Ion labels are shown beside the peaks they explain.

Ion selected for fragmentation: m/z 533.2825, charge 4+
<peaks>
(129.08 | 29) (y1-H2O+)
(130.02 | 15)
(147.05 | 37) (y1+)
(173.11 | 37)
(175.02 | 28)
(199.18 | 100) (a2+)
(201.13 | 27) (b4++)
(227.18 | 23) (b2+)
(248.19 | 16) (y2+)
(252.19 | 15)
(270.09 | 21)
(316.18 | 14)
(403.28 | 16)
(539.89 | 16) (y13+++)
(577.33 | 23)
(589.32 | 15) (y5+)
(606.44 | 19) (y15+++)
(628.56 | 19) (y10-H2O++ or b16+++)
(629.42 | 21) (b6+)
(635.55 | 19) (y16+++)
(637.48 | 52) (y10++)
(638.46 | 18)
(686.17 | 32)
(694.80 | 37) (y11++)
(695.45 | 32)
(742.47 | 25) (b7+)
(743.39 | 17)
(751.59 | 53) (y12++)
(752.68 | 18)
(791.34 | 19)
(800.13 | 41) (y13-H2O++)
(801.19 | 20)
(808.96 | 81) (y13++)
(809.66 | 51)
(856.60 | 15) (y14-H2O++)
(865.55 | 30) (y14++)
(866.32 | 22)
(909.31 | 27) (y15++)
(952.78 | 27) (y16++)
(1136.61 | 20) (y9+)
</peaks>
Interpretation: LLSSLDIDHNQYK[+14.0157]FGHTK, probability 0.80
Neutral mass: 2129.101 Da

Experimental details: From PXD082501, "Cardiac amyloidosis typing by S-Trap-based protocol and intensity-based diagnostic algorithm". This one is from Homo sapiens. Recorded for this sample: material: endomyocardial biopsy, amyloid-rich microdissected area; clinical group: cardiac amyloidosis; extract: S-Trap tryptic digest. Proteins were digested with trypsin. Acquired on Orbitrap Fusion with HCD. Low-resolution MS/MS; allow 0.5 m/z on fragment masses.